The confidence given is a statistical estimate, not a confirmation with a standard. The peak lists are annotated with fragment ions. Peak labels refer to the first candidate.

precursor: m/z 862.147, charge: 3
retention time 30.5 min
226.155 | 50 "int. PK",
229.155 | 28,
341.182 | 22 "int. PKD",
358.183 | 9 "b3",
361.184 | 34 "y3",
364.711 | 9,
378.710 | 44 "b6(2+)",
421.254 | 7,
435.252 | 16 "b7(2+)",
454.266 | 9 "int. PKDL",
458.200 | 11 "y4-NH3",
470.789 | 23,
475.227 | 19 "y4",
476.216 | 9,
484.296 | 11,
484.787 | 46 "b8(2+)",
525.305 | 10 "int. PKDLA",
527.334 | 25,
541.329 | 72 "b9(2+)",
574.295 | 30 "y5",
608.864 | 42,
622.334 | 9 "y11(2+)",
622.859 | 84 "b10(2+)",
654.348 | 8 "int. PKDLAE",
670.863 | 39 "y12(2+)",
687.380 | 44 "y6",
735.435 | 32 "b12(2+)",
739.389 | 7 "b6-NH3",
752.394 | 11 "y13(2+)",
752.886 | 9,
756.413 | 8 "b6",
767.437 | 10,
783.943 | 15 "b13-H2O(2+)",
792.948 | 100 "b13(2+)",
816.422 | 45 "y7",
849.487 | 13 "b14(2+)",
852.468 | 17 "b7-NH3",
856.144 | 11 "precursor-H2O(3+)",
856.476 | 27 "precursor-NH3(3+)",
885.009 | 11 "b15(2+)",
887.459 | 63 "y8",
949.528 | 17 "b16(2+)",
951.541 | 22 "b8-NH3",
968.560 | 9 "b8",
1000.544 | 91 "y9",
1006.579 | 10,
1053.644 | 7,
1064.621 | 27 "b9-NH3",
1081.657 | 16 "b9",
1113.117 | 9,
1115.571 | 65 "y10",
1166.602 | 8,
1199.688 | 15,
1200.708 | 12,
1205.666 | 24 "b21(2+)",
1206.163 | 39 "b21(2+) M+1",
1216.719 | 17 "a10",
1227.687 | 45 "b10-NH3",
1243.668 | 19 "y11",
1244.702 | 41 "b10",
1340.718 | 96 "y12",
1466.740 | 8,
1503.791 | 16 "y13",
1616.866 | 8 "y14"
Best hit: SNRRIEIVLYPKDLAEIVNADR, firm
Modifications: none | Monoisotopic mass: 2583.4133 Da | Share of listed intensity explained: 86% | Cleavages seen: 16 of 21 | Organism: Nitrospira moscoviensis | Cleavage: one end was not made by the enzyme

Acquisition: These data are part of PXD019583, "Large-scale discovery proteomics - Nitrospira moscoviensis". The sample is from Nitrospira moscoviensis. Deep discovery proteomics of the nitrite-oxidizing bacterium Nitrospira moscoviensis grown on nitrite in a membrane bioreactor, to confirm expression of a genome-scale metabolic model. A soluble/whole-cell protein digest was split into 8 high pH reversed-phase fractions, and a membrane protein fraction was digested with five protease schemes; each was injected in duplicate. Conditions of this sample: strain: M-1; genome: NZ_CP011801.1; material: cells; medium: NOB mineral salts medium with nitrite; setting: membrane bioreactor, steady state; extract: membrane protein fraction (DDM solubilised). The proteins underwent chymotrypsin digestion. The instrument in this experiment was Q Exactive.